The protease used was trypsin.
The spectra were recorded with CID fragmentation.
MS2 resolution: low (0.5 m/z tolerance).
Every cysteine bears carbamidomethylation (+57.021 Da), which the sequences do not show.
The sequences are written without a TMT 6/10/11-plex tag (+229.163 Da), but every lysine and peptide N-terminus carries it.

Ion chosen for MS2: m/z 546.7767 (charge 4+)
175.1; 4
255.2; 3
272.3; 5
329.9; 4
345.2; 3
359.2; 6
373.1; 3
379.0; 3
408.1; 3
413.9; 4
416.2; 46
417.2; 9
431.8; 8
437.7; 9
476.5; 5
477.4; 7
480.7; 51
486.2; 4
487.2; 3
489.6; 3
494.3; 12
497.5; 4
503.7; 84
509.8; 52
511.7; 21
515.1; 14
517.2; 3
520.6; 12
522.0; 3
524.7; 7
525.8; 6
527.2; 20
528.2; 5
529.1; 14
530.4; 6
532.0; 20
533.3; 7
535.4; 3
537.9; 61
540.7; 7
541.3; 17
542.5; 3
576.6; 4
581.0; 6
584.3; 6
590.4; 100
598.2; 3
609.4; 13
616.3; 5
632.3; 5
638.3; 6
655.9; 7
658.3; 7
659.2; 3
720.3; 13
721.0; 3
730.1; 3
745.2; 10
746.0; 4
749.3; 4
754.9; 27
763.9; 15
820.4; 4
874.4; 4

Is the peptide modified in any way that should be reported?
No, there is none to report.

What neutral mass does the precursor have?
2183.078 Da, where the mass equals 4 times (m/z − 1.00728).

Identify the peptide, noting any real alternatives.
1. RAPADTHSSSAESIEGSPR: 0.99

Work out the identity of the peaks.
y1 = 175.1; y3 = 359.2; y4 = 416.2; y4 isotope = 417.2; y8 2+ or b11 3+ = 437.7; b12 3+ = 480.7; b13 3+ = 509.8; y15 3+ = 520.6; y5-H2O = 527.2; b15 3+ = 590.4; b16 3+ = 609.4; b11 2+ = 655.9; y6 = 658.3; y6 isotope = 659.2; b12 2+ = 720.3; y7 = 745.2; y7 isotope = 746.0; b13-H2O 2+ = 754.9; b13 2+ = 763.9; b14 2+ = 820.4; y8 = 874.4